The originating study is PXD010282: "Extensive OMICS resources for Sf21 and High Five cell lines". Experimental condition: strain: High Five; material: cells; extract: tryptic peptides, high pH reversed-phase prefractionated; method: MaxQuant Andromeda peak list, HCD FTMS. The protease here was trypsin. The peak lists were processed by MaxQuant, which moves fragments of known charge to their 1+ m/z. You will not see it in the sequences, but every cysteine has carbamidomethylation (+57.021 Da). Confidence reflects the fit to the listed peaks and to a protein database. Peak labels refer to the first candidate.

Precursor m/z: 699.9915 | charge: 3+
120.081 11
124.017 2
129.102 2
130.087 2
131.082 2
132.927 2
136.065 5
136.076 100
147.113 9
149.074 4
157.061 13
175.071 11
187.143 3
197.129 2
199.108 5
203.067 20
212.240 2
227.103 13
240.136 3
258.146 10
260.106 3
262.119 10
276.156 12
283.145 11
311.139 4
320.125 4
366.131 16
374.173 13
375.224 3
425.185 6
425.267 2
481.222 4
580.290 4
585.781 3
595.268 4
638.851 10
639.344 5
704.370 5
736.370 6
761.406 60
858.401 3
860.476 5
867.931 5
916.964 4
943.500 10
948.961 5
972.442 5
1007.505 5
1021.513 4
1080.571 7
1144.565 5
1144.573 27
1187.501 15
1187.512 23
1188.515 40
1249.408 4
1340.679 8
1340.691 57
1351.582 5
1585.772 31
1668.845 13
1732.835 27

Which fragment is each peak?
136.08 imm. Y | 761.41 y7 | 1340.69 y12 | 1585.77 y14 | 1732.84 y15 | 203.07 b2 | 366.13 b3 | 1668.85 y15-CH4SO | 276.16 y2 | 120.08 imm. F | 175.07 a2 | 283.15 YF-CO internal | 258.15 y2-H2O | 262.12 FN internal | 147.11 y1 | 1080.57 y10-CH4SO | 736.37 y13(2+) | 425.19 YFN internal | 860.48 y8 | 1144.57 y10 | 704.37 y13-CH4SO(2+) | 1007.51 y9 | 199.11 PT internal | 311.14 YF internal | 580.29 PVHM[+15.9949]V internal | 481.22 PVHM[+15.9949] internal | 375.22 y3 | 129.10 y1-H2O | 130.09 y1-NH3 | 197.13 PV internal

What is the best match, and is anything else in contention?
- SDYFNMPVHM[+15.9949]VPTSTVEK, probability 0.99

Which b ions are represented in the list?
b2 and b3.

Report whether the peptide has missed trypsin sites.
No missed sites.

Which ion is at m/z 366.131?
m/z 366.131 is b3: the first 3 residues (SDY), charge 1+.